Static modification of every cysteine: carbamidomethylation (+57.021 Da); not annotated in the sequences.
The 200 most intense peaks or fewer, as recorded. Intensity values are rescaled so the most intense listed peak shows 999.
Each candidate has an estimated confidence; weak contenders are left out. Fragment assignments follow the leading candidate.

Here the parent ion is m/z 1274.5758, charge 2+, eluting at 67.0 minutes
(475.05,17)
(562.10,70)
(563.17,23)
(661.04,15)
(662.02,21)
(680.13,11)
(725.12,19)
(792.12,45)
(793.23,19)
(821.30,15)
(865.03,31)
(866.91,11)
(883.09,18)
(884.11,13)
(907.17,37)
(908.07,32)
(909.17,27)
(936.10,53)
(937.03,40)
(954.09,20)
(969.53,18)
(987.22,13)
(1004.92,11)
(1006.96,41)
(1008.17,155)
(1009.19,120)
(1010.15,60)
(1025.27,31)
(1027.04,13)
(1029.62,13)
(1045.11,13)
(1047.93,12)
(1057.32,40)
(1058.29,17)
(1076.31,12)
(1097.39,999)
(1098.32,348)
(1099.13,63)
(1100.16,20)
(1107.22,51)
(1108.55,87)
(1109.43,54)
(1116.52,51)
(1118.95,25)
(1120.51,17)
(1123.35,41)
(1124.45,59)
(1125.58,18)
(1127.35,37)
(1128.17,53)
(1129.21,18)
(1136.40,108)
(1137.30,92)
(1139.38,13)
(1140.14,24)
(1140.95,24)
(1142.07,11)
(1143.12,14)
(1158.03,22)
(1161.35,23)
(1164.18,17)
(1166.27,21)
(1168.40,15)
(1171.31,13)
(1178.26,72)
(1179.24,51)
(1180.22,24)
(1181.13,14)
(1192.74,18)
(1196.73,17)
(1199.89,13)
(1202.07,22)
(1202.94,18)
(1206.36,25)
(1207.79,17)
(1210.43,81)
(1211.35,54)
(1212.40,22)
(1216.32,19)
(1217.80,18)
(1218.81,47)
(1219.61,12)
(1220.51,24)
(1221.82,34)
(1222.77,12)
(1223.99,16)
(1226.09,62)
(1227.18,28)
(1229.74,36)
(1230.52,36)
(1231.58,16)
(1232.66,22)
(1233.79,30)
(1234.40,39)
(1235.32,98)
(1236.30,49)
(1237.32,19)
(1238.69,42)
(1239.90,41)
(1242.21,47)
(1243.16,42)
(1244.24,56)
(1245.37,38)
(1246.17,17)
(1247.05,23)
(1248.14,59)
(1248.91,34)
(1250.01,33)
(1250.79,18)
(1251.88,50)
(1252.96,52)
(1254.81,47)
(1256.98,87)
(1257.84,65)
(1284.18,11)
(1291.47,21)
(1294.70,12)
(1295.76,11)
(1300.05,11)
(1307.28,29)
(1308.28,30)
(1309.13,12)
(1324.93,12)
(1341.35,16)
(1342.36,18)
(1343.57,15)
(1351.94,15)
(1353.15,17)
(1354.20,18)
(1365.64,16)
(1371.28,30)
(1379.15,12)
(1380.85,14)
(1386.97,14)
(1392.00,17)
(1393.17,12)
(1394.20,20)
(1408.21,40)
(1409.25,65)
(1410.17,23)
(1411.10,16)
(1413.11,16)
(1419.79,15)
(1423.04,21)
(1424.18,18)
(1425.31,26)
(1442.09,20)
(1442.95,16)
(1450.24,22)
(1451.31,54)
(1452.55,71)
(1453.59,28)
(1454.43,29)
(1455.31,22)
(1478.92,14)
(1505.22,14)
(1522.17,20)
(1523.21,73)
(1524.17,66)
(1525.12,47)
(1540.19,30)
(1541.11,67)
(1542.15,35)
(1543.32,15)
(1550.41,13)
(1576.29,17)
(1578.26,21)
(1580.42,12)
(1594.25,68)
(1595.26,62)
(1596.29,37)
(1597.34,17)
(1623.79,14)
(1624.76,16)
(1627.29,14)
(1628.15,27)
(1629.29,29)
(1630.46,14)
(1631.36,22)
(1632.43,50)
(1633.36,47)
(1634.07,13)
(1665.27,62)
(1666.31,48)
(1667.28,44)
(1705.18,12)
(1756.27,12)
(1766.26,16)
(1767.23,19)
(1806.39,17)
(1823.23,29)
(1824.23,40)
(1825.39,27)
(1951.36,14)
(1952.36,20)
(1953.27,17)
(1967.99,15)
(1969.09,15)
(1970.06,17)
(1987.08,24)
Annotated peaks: y22^2 = 1136.40
Sequence: IYCCGAGTAADTEAVTDMVSSQLK
Probability correct: 0.90
Alternatives: -
Modified residues: only the fixed ones; Elemental formula: C104H170N28O40S3; Precursor mass error: +3.1 ppm; Matched intensity: 1%; Bonds covered: 1 of 23; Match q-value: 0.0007; Neutral mass: 2547.137 Da; Peptide ends: one end was not made by the enzyme; Order not shown by the fragments: I1-Y2, C3-K24

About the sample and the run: The digesting enzyme was trypsin. The method of fragmentation was CID. Fragment tolerance: 0.5 m/z.